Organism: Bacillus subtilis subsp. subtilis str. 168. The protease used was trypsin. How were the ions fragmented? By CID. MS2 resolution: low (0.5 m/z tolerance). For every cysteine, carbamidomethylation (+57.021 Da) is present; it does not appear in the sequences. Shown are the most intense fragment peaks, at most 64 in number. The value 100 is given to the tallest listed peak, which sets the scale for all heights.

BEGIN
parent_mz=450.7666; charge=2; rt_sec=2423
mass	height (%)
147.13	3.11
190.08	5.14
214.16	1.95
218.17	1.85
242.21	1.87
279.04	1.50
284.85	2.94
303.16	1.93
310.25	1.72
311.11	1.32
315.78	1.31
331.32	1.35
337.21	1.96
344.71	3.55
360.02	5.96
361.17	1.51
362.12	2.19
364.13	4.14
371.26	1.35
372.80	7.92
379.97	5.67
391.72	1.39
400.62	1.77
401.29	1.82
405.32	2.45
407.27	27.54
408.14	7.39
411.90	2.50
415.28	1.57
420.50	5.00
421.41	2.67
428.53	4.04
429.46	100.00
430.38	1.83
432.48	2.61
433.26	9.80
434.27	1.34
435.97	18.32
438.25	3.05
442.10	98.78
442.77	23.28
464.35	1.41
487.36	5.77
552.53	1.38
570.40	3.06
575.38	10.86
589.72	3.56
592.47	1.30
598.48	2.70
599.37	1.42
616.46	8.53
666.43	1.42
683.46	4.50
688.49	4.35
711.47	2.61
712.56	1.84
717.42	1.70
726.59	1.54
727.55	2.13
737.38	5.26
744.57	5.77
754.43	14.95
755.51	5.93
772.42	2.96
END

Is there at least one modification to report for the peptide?
Yes. The peptide carries the following: carbamylation on the N-terminus.

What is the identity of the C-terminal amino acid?
Residue: lysine (K).

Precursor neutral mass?
The value is 899.519 Da, the product of (m/z − 1.00728) and 2.

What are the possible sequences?
(+43.01)-LQERLAK
Est. probability: 90%

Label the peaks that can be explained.
147.13 [y1+], 487.36 [y4+], 616.46 [y5+], 744.57 [y6+], 372.80 [y6++], 570.40 [b4+], 683.46 [b5+], 754.43 [b6+], 598.48 [y5-H2O+], 727.55 [y6-NH3+], 737.38 [b6-NH3+], 442.10 [precursor-H2O++], 755.51 [b6+ isotope]

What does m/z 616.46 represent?
The m/z 616.46 peak is y5+, meaning the last 5 residues (ERLAK), charge 1+.